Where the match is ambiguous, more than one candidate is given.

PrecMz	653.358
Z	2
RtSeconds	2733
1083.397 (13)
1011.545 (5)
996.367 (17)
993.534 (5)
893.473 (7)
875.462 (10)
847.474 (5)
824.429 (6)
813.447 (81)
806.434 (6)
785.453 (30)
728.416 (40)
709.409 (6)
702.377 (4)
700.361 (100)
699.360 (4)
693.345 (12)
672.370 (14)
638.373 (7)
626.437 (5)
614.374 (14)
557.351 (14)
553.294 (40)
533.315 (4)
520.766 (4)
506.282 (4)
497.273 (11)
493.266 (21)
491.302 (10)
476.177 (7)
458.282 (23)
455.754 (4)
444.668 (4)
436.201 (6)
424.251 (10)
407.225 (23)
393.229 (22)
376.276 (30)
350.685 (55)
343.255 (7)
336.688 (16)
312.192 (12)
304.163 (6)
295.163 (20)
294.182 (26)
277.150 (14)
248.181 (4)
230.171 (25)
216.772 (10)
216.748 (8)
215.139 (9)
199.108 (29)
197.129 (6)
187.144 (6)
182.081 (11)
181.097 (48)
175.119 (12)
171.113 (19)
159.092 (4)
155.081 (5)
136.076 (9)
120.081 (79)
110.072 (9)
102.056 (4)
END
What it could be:
#1 [TMT6plex]-GHEFIPTLY (99%)
Mods: a TMT 6/10/11-plex tag on the N-terminus | Molecular formula: C60[13C]4H93N12[15N]O16 | Theoretical neutral mass: 1304.6968 Da | Specificity: one end was not made by the enzyme
Assignments: 182.081 y1; 295.163 y2; 493.266 y4; 424.251 b2; 553.294 b3; 700.361 b4; 350.685 b4^2; 813.447 b5; 407.225 b5^2; 455.754 b6^2; 1011.545 b7; 506.282 b7^2; 993.534 b7-H2O; 497.273 b7-H2O^2; 672.370 a4; 785.453 a5; 171.113 internal PT-CO; 181.097 internal PT-H2O; 187.144 internal TL-CO; 197.129 internal TL-H2O; 199.108 internal PT; 215.139 internal TL; 294.182 internal IPT-H2O; 312.192 internal IPT; 102.056 imm(E); 110.072 imm(H); 120.081 imm(F); 136.076 imm(Y); 230.171 tag ion

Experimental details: In terms of species, the sample is from Rattus norvegicus. Experimental condition: material: adenohypophysis; multiplexed conditions: negative control and GnRH (gonadorelin) treated. Protease for the digest: trypsin. Spectra were recorded on Q Exactive HF using HCD fragmentation.